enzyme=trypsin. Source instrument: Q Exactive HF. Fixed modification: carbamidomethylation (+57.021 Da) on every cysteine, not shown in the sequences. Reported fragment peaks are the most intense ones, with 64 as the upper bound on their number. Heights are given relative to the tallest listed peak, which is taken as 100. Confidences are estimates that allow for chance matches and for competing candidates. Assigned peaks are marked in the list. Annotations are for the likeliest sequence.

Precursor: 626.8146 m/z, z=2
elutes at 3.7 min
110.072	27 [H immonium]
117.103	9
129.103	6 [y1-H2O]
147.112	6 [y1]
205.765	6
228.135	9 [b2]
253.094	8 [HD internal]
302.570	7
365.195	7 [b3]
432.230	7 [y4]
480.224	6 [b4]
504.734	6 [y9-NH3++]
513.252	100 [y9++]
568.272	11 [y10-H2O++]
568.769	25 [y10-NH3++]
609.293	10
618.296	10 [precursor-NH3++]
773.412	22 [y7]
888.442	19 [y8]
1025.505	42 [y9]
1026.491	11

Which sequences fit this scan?
VQHDNARGPMK - 99%

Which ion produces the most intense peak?
At m/z 513.252 the ion is y9++, which denotes the last 9 residues (HDNARGPMK), charge 2+.

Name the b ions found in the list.
b2, b3 and b4.

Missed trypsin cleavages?
Count: 1. Location: after R7.

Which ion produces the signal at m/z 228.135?
The peak at m/z 228.135 is b2: the first 2 residues (VQ), charge 1+.